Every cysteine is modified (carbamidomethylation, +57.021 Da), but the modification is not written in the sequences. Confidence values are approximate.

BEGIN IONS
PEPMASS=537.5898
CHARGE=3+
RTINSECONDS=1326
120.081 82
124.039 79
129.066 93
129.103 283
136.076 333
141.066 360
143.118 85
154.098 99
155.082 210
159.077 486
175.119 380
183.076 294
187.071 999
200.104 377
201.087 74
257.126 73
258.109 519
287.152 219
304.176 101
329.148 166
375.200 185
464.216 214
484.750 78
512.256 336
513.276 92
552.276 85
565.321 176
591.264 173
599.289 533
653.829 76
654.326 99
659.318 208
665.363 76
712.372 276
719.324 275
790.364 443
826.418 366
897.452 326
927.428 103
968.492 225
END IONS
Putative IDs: {"GEAQAGEAANLSHAER": "99%"}
Formula: C64H103N23O26 | Mass error: +1.9 ppm | Explained intensity: 56% | Protein's organism: Toxoplasma gondii
Identified fragments: 129.07 internal AG, 159.08 a2, 175.12 y1, 183.08 internal EA-H2O, 187.07 b2, 201.09 internal EA, 257.13 internal QAG, 258.11 b3, 329.15 internal EAQ, 375.20 y3, 484.75 y9++, 512.26 y4, 599.29 y5, 712.37 y6, 826.42 y7, 897.45 y8, 968.49 y9
Probable co-eluting peptide: QAAVEALHAQCQQR, 3+, precursor 537.27. Ions: 200.10 b2, 591.26 y4, 719.32 y5, 790.36 y6, 927.43 y7

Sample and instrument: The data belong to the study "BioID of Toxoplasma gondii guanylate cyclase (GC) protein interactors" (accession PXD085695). The sample originates from Toxoplasma gondii RH. Proteolytic enzyme: trypsin. The peptides were measured on Q Exactive.